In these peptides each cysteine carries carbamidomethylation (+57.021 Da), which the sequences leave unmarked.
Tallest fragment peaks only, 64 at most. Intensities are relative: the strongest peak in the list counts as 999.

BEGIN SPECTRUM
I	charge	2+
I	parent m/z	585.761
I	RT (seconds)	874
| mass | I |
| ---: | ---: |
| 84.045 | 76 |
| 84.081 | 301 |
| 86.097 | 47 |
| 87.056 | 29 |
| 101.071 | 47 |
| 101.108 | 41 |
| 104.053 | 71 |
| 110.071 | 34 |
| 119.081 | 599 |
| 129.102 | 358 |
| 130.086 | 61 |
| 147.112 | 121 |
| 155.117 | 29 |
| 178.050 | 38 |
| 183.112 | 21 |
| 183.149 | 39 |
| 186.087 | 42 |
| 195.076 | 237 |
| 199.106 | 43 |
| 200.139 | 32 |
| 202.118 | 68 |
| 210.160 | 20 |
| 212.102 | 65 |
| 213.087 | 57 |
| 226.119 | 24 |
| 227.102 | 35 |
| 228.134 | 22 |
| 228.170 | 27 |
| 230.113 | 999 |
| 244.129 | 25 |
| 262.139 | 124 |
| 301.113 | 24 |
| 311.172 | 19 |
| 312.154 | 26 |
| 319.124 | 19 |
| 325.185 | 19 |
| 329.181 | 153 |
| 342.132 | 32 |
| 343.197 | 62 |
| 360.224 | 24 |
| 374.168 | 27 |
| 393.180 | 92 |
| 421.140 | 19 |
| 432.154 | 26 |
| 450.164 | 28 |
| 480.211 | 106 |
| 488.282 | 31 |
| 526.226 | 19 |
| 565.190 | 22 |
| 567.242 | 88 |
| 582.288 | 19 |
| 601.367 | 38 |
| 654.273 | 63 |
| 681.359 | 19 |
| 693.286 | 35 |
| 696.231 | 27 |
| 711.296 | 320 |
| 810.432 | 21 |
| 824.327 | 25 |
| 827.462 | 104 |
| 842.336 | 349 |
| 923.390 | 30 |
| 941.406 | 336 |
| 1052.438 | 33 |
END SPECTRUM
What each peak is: 147.112 y1 | 262.139 y2 | 393.180 y3 | 480.211 y4 | 567.242 y5 | 654.273 y6 | 711.296 y7 | 842.336 y8 | 941.406 y9 | 230.113 b2 | 329.181 b3 | 129.102 y1-H2O | 130.086 y1-NH3 | 244.129 y2-H2O | 319.124 y6-NH3++ | 693.286 y7-H2O | 824.327 y8-H2O | 923.390 y9-H2O | 1052.438 y10-NH3 | 526.226 y10-H2O++ | 212.102 b2-H2O | 213.087 b2-NH3 | 311.172 b3-H2O | 312.154 b3-NH3 | 202.118 a2 | 200.139 internal QV-CO | 228.134 internal QV | 421.140 internal SSMD | 84.045 immonium Q-NH3 | 84.081 immonium K-NH3 | 101.071 immonium Q | 101.108 immonium K | 104.053 immonium M
Rank 1: TQVMGSSSMDK [0.99]
Modifications: none
Monoisotopic mass: 1169.5057 Da
Share of listed intensity explained: 70%
Protein: Acyl-CoA synthetase (PF3D7_1238800, Q8I535)
Precursor neutral mass: 1169.507 Da
Residues the ladder does not order: T1-Q2

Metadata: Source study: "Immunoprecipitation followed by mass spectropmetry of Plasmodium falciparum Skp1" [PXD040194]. This one is from Plasmodium falciparum 3D7. Proteins were digested with trypsin. MS2 spectra: HCD, acquired on Q Exactive HF.